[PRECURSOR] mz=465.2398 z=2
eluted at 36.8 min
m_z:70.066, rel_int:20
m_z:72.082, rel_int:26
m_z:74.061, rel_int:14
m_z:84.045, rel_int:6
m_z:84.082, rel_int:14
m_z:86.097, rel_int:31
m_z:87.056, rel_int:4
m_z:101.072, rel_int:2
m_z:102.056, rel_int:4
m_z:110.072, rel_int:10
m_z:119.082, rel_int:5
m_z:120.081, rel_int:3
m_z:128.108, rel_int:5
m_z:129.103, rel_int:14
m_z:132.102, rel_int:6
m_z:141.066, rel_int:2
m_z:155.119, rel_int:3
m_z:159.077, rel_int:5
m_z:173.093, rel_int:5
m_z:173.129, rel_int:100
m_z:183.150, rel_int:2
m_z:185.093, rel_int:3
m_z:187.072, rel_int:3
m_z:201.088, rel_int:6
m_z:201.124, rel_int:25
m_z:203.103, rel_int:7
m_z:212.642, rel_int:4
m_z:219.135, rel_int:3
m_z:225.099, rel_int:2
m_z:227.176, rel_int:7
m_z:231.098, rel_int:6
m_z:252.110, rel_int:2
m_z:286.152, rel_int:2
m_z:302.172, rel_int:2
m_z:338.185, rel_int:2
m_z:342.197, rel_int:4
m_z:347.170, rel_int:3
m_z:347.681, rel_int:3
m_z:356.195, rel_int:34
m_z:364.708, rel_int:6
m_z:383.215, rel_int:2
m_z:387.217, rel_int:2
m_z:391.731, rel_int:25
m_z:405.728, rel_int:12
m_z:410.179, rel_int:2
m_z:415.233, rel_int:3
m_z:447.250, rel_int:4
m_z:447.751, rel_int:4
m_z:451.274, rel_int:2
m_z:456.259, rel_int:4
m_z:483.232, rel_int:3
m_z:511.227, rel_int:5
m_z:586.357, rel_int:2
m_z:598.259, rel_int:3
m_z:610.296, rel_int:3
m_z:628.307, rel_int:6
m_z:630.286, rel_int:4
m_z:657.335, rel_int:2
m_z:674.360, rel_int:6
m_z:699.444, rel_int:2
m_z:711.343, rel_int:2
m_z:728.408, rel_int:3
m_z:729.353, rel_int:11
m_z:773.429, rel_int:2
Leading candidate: SLTGTNHSI
Conf.: confident
Elemental formula: C38H64N12O15
Share of listed intensity explained: 52%
Residues whose order the peaks leave open: S1-L2, G4-N6
Ion assignments:
a2	173.129
y3	356.195
imm L/I	86.097
b2	201.124
imm T	74.061
y7	729.353
imm H	110.072
y1	132.102
y6	628.307
int. TG	159.077
imm N	87.056
y2	219.135
b7-H2O^2	347.170
y6-H2O	610.296
int. HS	225.099
b7	711.343
y3-H2O	338.185
int. NH	252.110
b3	302.172
int. TG-H2O	141.066
int. GTNH	410.179

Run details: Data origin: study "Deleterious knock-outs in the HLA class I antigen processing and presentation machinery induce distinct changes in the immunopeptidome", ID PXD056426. Species: Homo sapiens. The sample: strain: HAP1; material: cultured cells; extract: HLA class I immunopeptides (W6/32 immunoprecipitation). Protease: none. Acquired on Q Exactive HF with HCD.